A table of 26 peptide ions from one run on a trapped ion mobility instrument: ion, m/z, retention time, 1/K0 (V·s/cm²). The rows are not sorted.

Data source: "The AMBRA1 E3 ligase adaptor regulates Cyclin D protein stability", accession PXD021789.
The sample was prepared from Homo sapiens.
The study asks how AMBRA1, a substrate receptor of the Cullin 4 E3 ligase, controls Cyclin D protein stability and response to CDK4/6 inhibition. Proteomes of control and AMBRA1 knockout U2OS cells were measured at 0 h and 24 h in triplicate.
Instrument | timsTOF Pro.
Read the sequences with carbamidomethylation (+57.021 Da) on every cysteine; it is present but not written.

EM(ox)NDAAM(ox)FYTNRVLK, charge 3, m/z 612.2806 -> 1/K0 0.903, RT 17.0 min
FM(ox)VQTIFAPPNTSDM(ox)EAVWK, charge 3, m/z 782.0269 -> 1/K0 0.928, RT 28.5 min
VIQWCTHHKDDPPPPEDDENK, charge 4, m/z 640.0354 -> 1/K0 0.926, RT 9.7 min
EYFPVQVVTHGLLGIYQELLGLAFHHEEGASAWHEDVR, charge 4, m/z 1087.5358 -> 1/K0 1.169, RT 46.9 min
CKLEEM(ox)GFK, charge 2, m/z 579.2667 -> 1/K0 0.905, RT 7.2 min
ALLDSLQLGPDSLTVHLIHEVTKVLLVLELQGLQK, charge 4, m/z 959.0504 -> 1/K0 1.158, RT 47.0 min
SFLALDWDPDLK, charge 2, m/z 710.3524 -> 1/K0 1.000, RT 30.3 min
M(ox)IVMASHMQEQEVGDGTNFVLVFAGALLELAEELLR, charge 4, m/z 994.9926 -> 1/K0 1.145, RT 47.3 min
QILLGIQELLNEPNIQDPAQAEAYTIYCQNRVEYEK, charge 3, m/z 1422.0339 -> 1/K0 1.230, RT 35.0 min
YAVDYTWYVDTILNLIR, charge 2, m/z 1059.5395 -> 1/K0 1.214, RT 46.8 min
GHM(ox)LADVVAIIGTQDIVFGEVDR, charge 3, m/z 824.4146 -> 1/K0 0.971, RT 33.5 min
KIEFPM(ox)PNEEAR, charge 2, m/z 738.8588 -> 1/K0 1.004, RT 14.3 min
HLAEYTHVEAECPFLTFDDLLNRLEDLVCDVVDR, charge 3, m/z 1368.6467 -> 1/K0 1.246, RT 47.0 min
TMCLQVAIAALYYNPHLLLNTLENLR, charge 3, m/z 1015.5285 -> 1/K0 1.093, RT 43.8 min
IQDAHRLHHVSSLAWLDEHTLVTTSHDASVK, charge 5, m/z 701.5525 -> 1/K0 0.964, RT 19.3 min
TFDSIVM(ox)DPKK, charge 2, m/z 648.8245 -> 1/K0 0.955, RT 12.1 min
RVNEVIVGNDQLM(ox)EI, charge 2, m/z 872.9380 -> 1/K0 1.092, RT 21.1 min
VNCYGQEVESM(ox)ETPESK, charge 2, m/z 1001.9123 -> 1/K0 1.147, RT 10.8 min
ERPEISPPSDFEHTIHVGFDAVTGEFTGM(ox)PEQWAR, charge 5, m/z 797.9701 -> 1/K0 1.048, RT 31.1 min
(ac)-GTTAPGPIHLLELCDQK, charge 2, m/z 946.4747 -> 1/K0 1.152, RT 26.5 min
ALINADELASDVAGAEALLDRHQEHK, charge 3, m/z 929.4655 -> 1/K0 1.083, RT 31.5 min
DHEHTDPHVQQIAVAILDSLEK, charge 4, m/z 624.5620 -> 1/K0 0.890, RT 33.4 min
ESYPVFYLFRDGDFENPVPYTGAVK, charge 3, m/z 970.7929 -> 1/K0 1.028, RT 33.2 min
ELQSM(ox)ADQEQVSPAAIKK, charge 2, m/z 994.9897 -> 1/K0 1.189, RT 11.5 min
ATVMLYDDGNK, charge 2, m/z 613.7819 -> 1/K0 0.914, RT 12.9 min
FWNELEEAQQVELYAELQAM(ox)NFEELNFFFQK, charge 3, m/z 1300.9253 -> 1/K0 1.226, RT 46.0 min